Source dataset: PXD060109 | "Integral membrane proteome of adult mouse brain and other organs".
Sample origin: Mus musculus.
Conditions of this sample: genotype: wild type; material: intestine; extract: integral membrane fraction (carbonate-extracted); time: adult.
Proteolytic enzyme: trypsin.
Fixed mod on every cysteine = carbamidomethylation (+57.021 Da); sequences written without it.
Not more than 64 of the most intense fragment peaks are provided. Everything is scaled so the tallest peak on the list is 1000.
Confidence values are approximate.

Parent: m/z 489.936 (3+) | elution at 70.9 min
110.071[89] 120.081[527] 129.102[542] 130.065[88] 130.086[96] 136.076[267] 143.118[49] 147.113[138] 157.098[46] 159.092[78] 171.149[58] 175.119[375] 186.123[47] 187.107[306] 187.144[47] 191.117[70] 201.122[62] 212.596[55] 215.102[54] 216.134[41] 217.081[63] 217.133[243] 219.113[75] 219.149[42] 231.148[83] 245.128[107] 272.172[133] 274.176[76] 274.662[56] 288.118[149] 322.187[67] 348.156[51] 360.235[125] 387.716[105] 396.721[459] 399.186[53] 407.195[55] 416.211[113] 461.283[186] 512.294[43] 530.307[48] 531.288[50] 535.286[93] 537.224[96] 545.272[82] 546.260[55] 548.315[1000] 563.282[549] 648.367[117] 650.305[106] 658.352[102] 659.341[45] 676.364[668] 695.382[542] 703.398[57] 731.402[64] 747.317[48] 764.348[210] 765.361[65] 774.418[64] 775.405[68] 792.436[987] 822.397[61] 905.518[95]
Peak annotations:
- 175.119: y1
- 360.235: y3
- 461.283: y4
- 231.148: y4^2
- 548.315: y5
- 274.662: y5^2
- 695.382: y6
- 792.436: y7
- 396.721: y7^2
- 905.518: y8
- 216.134: b2
- 416.211: b4
- 563.282: b5
- 676.364: b6
- 530.307: y5-H2O
- 531.288: y5-NH3
- 774.418: y7-H2O
- 775.405: y7-NH3
- 387.716: y7-H2O^2
- 399.186: b4-NH3
- 545.272: b5-H2O
- 546.260: b5-NH3
- 658.352: b6-H2O
- 659.341: b6-NH3
- 535.286: a5
- 648.367: a6
- 186.123: internal-GK
- 191.117: internal-AF-CO
- 217.081: internal-SE
- 217.133: internal-PF-CO
- 219.113: internal-AF
- 245.128: internal-PF
- 288.118: internal-SEA
- 348.156: internal-EAF
- 120.081: imm. F
Top candidate: KSEAFLPFSTGKR (prob. 99%)
PTMs: none
Formula: C67H106N18O19
Calculated monoisotopic mass: 1466.7882 Da
Explained intensity: 71%
Bonds covered: 9 of 12
Order taken from the database: K1-S2, E3-A4, G11-K12